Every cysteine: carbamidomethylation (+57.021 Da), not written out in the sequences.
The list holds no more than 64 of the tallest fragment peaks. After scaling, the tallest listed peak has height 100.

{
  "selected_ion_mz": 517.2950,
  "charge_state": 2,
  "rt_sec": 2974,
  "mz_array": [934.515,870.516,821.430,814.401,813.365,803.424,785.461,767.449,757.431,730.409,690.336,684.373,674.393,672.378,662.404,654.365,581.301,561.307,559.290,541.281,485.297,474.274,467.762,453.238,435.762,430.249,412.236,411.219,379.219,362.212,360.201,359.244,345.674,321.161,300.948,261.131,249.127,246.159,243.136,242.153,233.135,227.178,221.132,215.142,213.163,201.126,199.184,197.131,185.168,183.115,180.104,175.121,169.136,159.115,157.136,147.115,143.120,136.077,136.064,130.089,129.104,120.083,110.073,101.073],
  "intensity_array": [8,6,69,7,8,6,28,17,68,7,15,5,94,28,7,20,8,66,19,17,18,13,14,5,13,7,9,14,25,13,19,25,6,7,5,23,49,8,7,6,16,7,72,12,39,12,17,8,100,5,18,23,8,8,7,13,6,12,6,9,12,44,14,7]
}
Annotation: 175.121 y1 +R, 246.159 y2 +A, 359.244 y3 +L, 474.274 y4 +D, 561.307 y5 +S, 674.393 y6 +L, 821.430 y7 +M[+15.9949], 411.219 y7++, 934.515 y8 +L, 467.762 y8++, 213.163 b2 +VL, 360.201 b3 +M[+15.9949], 757.431 y7-CH4SO, 803.424 y7-H2O, 379.219 y7-CH4SO++, 870.516 y8-CH4SO, 435.762 y8-CH4SO++, 185.168 a2, 485.297 prec-CH4SO++
First choice: VLM[+15.9949]LSDLAR (99%)
Molecular formula: C44H80N12O14S; Calculated monoisotopic mass: 1032.5638 Da; Precursor error: +11.3 ppm; Cleavages seen: 8 of 8; Observed mass: 1032.575 Da; Residues the ladder does not order: none

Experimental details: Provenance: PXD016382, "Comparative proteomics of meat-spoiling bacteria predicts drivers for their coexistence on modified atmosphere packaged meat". Sample details: material: bacterial cells; medium: meat simulation medium; time: exponential growth phase. Proteolytic enzyme: trypsin. Precursors were fragmented using HCD; instrument: Q Exactive HF-X.